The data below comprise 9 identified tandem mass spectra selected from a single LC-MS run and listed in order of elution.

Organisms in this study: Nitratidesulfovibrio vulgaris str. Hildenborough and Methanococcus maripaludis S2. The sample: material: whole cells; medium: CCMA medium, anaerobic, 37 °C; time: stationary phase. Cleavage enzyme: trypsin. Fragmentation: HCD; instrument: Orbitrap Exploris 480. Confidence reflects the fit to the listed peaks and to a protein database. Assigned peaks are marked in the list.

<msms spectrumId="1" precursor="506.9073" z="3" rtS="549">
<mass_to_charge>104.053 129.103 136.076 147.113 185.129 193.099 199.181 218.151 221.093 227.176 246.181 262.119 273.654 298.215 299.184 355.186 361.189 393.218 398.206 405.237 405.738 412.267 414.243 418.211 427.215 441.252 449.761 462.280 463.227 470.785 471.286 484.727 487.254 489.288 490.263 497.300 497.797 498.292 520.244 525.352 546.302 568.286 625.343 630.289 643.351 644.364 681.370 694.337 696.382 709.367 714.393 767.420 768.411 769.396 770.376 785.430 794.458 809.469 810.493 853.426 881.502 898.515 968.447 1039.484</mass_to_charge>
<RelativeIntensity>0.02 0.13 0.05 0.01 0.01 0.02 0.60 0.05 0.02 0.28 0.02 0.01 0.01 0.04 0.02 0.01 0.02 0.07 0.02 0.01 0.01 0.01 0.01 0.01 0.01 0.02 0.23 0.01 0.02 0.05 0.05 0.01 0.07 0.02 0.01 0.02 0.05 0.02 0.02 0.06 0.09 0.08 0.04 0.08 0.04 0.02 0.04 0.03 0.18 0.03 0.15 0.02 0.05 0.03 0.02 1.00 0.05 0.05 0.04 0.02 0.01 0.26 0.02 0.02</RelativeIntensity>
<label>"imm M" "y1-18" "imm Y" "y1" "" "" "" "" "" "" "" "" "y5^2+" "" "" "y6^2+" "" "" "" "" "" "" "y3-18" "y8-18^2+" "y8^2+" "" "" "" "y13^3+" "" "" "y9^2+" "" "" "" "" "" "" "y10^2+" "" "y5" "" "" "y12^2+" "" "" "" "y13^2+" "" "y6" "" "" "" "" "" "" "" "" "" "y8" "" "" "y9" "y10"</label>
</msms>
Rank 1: MKGYADGSYGGERK (90%)

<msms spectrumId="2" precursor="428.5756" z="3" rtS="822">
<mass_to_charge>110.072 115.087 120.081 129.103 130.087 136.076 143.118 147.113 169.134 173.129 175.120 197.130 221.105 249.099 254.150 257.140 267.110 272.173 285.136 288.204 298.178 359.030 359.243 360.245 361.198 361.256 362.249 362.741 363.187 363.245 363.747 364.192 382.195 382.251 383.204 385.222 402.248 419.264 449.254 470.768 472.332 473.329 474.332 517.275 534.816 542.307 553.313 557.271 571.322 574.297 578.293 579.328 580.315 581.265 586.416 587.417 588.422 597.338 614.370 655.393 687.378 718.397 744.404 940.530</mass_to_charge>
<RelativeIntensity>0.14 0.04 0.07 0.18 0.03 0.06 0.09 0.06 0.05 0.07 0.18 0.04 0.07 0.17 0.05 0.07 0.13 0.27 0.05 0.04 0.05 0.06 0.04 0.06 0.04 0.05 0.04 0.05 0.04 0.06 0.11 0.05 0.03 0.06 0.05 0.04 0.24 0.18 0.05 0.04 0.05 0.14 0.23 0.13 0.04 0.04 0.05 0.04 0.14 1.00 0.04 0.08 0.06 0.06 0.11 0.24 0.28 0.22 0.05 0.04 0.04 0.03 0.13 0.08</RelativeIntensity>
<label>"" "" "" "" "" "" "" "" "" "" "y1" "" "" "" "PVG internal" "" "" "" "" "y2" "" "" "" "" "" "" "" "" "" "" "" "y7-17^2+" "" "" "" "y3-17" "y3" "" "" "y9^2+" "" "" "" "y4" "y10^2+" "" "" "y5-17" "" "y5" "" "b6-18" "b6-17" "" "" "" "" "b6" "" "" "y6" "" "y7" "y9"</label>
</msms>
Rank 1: NTKPVGIGDNLR (99%)

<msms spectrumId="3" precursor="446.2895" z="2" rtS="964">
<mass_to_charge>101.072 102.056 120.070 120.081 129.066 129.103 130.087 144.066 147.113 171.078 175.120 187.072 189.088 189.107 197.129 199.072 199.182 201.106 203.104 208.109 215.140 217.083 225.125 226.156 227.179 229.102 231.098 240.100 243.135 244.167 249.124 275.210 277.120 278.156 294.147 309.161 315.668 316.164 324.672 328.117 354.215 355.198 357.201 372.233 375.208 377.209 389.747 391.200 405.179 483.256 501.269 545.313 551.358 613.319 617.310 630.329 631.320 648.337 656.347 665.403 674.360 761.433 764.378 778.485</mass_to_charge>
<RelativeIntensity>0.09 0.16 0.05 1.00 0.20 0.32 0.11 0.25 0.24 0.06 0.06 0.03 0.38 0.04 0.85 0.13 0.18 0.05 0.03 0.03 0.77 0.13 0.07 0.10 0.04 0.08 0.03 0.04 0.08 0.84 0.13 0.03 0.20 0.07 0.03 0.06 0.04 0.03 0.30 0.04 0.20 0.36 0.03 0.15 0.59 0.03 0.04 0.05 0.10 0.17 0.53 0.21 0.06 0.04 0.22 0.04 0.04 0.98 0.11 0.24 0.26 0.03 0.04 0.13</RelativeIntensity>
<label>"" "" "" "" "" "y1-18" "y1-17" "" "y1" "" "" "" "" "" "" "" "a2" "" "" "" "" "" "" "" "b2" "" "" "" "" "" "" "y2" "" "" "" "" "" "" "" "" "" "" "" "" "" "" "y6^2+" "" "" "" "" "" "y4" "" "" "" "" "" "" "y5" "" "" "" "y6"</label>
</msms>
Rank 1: LLNYLKK (90%)

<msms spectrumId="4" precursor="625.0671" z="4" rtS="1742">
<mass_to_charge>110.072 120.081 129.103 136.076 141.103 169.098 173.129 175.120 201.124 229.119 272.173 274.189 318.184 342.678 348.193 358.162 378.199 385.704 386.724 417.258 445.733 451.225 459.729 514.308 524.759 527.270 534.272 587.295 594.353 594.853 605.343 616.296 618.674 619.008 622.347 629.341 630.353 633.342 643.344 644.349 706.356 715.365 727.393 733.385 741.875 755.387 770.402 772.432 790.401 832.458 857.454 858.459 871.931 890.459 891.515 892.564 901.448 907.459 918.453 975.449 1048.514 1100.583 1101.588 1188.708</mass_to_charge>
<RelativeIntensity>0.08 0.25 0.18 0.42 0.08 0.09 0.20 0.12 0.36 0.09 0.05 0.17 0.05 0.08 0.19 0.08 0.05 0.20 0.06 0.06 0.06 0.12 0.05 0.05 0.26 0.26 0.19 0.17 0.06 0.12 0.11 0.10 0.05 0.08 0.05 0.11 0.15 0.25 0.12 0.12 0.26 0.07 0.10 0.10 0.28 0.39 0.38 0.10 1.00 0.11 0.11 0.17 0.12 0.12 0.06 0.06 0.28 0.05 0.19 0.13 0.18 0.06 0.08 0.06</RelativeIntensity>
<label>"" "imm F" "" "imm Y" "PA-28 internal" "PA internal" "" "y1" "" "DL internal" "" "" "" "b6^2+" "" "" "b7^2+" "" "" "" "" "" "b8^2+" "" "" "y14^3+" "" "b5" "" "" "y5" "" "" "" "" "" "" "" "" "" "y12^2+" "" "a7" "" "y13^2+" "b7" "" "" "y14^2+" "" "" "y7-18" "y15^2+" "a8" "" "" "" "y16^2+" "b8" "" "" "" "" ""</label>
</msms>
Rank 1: ERGPFPAYPASTFAERDLGPYR (90%)
Another precursor seems to contribute: SLFMHVMEVR/2 at m/z 624.82, with 201.124 b2; 274.189 y2; 348.193 b3; 534.272 y4; 616.296 b5; 633.342 y5; 715.365 b6; 770.402 y6; 901.448 y7; 975.449 b8; 1048.514 y8

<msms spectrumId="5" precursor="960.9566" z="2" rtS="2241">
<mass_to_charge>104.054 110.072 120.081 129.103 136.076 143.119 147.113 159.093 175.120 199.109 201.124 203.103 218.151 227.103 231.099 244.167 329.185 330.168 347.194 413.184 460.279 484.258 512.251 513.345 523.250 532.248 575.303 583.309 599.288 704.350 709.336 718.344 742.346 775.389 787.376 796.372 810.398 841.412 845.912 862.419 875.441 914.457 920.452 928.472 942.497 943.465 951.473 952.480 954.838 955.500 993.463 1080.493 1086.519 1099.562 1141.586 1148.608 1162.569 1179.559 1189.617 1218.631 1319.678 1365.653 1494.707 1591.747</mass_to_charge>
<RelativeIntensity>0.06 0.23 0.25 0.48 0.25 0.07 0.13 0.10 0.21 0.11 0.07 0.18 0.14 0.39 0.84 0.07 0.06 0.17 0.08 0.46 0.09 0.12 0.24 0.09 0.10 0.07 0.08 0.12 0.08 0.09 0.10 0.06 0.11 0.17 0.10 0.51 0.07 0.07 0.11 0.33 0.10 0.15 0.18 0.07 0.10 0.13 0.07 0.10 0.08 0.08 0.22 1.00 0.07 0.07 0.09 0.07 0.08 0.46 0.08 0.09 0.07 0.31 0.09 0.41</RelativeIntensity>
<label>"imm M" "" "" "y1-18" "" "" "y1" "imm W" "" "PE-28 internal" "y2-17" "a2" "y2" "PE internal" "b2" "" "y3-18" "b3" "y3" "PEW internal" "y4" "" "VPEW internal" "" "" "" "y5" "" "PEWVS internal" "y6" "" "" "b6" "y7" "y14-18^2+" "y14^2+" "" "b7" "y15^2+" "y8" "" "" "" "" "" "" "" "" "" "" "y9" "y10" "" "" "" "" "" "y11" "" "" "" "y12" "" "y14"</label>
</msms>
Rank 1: TEVPEWVSMSAEDIEAK (99%)

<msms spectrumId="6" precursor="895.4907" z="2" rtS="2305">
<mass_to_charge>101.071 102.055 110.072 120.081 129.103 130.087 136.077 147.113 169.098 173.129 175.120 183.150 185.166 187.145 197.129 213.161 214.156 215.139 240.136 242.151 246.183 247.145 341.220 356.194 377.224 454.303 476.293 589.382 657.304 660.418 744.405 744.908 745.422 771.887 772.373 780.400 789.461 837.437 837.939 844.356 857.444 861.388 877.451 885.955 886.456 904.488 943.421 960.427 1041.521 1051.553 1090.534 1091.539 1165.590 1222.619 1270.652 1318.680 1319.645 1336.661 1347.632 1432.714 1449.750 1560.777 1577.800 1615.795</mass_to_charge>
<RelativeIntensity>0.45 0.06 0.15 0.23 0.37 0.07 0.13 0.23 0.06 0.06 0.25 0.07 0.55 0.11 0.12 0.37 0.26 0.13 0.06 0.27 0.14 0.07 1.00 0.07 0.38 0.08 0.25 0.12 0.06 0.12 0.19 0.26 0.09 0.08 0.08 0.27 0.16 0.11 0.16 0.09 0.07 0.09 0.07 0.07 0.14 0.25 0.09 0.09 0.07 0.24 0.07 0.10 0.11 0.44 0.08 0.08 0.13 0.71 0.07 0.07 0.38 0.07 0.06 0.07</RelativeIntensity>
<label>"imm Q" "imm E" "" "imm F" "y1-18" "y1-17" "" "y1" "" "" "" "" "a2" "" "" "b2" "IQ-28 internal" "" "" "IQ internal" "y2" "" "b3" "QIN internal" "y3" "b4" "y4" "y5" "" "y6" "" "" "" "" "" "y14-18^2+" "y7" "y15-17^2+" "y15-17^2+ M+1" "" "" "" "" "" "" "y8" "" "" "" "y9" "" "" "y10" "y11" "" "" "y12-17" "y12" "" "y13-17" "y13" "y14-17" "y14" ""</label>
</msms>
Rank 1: VIQINGNFDEALVMVK (90%)

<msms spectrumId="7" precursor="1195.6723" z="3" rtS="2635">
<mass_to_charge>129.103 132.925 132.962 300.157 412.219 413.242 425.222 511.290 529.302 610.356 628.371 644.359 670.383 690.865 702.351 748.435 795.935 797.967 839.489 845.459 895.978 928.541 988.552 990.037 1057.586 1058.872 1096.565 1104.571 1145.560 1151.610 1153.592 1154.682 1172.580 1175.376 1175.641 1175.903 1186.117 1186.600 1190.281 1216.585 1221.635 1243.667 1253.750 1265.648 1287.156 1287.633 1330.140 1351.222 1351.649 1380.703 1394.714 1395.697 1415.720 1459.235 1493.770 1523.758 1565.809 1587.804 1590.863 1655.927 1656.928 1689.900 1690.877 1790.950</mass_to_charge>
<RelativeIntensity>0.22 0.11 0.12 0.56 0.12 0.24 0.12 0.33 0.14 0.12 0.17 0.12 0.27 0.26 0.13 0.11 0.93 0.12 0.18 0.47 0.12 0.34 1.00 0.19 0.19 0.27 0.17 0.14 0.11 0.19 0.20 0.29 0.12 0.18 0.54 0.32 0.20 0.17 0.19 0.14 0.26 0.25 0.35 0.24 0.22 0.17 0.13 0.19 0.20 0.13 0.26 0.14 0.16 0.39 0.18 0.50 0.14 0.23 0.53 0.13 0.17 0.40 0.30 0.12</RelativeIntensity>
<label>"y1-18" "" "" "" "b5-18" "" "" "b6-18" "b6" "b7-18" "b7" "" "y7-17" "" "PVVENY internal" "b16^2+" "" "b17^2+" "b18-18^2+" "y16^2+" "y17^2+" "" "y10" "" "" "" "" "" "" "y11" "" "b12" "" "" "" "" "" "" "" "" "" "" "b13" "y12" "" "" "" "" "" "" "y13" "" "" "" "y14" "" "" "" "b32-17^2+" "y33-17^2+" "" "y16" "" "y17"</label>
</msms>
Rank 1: SGLATVVLDKGIVGGQVTVTPVVENYPGFADIAGIK (90%)
Another precursor seems to contribute: DALLKESEQMAYNDAAFVPLHWEPLSWAARK/3 at m/z 1196.28, with 300.157 b3; 413.242 b4; 928.541 y8; 1057.586 y9; 1145.560 b10; 1243.667 y10

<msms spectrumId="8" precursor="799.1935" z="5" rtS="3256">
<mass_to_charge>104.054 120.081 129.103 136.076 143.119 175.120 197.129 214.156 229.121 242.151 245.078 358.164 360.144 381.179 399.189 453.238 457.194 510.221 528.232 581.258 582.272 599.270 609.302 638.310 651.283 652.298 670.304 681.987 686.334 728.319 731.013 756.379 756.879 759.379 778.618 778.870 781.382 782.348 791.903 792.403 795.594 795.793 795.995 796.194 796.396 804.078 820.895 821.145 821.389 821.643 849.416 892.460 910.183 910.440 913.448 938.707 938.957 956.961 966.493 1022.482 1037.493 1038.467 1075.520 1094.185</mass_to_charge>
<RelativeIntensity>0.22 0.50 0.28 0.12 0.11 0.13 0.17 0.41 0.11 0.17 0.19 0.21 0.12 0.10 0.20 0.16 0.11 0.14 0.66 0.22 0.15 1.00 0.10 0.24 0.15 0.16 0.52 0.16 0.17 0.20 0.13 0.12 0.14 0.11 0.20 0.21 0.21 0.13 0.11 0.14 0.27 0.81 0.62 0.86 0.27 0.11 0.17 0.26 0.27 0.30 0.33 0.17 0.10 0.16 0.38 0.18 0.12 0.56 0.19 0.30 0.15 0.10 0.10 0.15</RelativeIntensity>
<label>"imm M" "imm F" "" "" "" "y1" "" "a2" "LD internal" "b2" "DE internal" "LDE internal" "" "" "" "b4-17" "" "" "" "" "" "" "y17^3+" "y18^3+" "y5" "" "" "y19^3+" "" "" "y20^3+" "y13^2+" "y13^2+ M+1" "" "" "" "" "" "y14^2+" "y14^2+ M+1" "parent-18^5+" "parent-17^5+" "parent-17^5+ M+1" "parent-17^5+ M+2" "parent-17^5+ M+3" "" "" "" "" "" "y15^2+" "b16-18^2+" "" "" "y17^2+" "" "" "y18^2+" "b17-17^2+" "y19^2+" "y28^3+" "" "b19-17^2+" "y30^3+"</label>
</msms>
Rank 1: QILDELGIGGERLEMFFMSGADAGKFTEAVKEMTDR (90%)

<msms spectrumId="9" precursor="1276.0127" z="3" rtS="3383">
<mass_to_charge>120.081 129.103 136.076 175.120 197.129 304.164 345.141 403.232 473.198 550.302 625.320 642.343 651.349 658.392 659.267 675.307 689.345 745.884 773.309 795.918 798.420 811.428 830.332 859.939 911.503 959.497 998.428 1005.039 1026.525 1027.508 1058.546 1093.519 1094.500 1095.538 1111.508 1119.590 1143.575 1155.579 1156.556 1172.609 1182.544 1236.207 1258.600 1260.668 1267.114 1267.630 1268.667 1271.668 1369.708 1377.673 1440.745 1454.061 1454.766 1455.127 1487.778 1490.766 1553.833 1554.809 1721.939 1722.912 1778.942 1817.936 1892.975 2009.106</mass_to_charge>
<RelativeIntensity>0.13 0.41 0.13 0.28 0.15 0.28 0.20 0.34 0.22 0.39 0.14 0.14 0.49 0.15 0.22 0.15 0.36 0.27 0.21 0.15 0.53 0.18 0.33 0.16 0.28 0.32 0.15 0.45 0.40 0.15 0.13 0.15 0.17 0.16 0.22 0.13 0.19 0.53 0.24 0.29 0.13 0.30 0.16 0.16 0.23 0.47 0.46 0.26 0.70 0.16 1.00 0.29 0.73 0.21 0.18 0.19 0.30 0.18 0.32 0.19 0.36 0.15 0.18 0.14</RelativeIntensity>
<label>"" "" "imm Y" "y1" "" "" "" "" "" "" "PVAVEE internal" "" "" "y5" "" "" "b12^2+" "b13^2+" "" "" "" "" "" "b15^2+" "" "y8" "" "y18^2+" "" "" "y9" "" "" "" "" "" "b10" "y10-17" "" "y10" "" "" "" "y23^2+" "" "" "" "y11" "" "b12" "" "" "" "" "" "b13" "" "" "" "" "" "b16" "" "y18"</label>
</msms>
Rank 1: KIEMGEQDVLYALVEVPVAVEELVNVGEDLKQNR (90%)
Another precursor seems to contribute: DTGAQGENGPALATLEDLFTFVER/2 at m/z 1276.12, with 304.164 y2; 345.141 b4; 403.232 y3; 473.198 b5; 550.302 y4; 651.349 y5; 659.267 b7; 773.309 b8; 798.420 y6; 830.332 b9; 911.503 y7; 1026.525 y8; 1111.508 b12; 1182.544 b13; 1369.708 y11; 1440.745 y12; 1553.833 y13; 1778.942 y16; 1892.975 y17